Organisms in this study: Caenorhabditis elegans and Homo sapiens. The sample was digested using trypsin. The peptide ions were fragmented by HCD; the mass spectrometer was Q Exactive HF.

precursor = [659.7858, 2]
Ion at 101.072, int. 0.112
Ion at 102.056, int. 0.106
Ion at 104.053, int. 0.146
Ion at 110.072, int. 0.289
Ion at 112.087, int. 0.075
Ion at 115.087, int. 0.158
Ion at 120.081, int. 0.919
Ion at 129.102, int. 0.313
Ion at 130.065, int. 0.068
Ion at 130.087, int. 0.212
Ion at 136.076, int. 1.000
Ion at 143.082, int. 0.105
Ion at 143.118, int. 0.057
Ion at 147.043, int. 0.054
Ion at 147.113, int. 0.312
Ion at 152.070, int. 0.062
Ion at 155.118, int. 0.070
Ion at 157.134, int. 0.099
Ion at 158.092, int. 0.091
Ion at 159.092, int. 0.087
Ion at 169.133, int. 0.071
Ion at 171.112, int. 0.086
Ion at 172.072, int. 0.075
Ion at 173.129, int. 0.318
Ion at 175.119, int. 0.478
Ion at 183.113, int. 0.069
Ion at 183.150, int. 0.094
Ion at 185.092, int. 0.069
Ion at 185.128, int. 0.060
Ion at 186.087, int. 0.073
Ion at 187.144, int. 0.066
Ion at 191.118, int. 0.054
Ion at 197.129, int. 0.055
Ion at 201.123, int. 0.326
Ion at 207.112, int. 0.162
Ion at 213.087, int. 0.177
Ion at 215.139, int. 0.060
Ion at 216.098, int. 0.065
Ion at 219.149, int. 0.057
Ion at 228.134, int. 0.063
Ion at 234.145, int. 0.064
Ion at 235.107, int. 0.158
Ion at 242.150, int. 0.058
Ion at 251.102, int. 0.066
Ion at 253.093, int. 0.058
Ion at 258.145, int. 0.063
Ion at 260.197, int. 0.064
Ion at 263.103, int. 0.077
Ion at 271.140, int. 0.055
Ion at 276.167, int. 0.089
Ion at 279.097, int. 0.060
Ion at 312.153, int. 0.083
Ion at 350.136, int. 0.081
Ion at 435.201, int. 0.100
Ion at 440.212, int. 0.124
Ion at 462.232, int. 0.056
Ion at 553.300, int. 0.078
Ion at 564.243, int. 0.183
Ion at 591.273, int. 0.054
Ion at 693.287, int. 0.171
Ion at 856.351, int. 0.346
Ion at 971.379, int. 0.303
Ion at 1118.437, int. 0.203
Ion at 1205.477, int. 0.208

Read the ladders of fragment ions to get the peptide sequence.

The neutral mass calculated from the precursor m/z 659.7858 and charge 2+ is 1317.557 Da.

Reading the y ions from the C-terminus, with water plus a proton (19.018) as the start:
y1 175.119: +156.101 = R
y3 435.201: +260.082 = a gap that may be E + M (this step gives no order)
y4 564.243: +129.042 = E
y5 693.287: +129.044 = E
y6 856.351: +163.064 = Y
y7 971.379: +115.028 = D
y8 1118.437: +147.058 = F
y9 1205.477: +87.040 = S
From the last y ion to the intact peptide (MH+): 113.09 = L/I

These singly charged ions give only part of the sequence: LSFDYEE[260.082]R. Mass does not tell L from I, so L stands for either.

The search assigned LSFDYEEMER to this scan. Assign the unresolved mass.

Gap 260.082 -> ME (260.083)
Whole peptide: calculated 1317.555 Da, measured 1317.557.

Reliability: almost certain, 99%
Peak identities: {"175.119": "y1", "435.201": "y3", "564.243": "y4", "693.287": "y5", "856.351": "y6", "971.379": "y7", "1118.437": "y8", "1205.477": "y9", "201.123": "b2", "158.092": "y1-17", "183.113": "b2-18", "173.129": "a2", "207.112": "internal SF-28", "235.107": "internal SF", "251.102": "internal DY-28", "263.103": "internal FD", "279.097": "internal DY", "350.136": "internal SFD", "102.056": "immonium E", "104.053": "immonium M", "112.087": "immonium R-17", "120.081": "immonium F", "136.076": "immonium Y"}